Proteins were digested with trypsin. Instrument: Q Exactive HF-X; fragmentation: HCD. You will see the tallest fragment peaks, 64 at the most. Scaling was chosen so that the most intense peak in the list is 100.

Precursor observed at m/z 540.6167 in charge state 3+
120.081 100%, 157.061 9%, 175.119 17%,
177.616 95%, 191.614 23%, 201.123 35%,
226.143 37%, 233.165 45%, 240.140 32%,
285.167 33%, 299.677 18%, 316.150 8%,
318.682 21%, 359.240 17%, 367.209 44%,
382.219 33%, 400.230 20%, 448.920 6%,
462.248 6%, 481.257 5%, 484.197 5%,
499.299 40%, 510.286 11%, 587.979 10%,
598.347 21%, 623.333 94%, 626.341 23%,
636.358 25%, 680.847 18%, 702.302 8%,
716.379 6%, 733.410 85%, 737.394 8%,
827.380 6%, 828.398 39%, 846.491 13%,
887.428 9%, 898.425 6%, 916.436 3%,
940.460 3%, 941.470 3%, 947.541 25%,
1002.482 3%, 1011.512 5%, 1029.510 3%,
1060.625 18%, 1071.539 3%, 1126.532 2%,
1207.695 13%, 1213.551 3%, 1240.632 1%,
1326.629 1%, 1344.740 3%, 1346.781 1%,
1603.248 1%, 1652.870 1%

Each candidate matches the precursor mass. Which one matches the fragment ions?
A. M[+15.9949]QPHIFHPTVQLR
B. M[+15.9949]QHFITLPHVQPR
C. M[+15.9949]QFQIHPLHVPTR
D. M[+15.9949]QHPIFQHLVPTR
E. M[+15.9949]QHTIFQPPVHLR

Best fit: B

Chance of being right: 0.90
Fragment ions:
y1: 175.119
y3: 400.230
y4: 499.299
y5: 636.358
y5²⁺: 318.682
y6: 733.410
y6²⁺: 367.209
y7: 846.491
y8: 947.541
y9: 1060.625
y10: 1207.695
y11³⁺: 448.920
y3-H2O: 382.219
y6-NH3: 716.379
internal PHVQ: 462.248
immonium F: 120.081